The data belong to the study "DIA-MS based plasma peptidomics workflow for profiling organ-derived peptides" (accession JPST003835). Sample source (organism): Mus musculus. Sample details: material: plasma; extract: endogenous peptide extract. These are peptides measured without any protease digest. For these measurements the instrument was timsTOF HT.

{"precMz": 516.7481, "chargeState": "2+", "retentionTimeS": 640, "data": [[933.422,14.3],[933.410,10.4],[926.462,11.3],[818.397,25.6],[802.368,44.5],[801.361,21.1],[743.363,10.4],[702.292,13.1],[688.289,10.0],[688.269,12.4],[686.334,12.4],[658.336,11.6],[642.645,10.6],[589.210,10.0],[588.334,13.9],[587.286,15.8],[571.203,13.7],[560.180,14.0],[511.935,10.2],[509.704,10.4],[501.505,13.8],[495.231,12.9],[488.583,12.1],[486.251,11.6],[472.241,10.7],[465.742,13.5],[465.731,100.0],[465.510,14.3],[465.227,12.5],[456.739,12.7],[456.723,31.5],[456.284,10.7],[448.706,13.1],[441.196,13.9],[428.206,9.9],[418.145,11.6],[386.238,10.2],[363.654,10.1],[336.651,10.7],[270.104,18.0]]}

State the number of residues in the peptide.
It has 10 residues.

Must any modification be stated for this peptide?
No modifications to list.

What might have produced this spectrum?
#1 VDDDDKIVGG - firm

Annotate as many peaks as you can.
  588.33 y6
  818.40 y8
  933.41 y9
  560.18 b5
  688.27 b6
  801.36 b7
  456.28 y5-NH3
  686.33 y7-NH3